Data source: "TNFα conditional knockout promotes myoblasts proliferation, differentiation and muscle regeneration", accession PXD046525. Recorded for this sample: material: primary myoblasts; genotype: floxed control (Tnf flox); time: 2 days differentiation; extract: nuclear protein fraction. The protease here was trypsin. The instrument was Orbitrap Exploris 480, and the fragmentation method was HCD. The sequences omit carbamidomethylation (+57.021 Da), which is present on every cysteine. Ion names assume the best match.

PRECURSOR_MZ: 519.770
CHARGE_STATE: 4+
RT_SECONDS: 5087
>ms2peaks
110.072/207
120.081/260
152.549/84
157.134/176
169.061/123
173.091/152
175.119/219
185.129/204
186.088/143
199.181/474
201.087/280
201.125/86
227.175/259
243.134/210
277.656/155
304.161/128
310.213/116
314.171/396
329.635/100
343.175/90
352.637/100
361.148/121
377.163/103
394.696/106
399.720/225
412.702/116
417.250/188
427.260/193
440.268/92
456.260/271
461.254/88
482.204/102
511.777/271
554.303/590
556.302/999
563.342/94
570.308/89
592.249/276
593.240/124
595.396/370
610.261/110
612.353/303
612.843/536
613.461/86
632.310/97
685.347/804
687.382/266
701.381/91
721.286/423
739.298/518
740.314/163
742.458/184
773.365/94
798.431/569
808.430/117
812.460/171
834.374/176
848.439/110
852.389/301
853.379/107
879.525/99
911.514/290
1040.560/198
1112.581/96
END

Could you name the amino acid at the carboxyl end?
It is arginine (R).

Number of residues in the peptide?
Length: 17 residues.

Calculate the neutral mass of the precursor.
Neutral mass: 2075.051 Da; formula: (m/z − 1.00728) × 4.

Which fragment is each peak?
175.119 y1; 304.161 y2; 417.250 y3; 554.303 y4; 277.656 y4^2; 685.347 y5; 343.175 y5^2; 798.431 y6; 399.720 y6^2; 911.514 y7; 456.260 y7^2; 1040.560 y8; 556.302 y9^2; 612.843 y10^2; 482.204 b4; 610.261 b5; 739.298 b6; 852.389 b7; 511.777 y8-18^2; 377.163 b3-18; 592.249 b5-18; 593.240 b5-17; 721.286 b6-18; 361.148 b6-18^2; 834.374 b7-18; 157.134 int. LA-28; 173.091 int. AE-28; 185.129 int. LA; 199.181 int. LL-28; 201.087 int. AE; 227.175 int. LL; 243.134 int. EL; 314.171 int. LAE; 110.072 immonium H

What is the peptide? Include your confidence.
EQHSQELLAELLMHLER
Posterior probability: 99%

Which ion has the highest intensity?
At m/z 556.302 the ion is y9^2, which denotes the last 9 residues (AELLMHLER), charge 2+.

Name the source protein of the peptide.
FAST kinase domain-containing protein 4 (Tbrg4, Q91YM4), residues 195 to 211.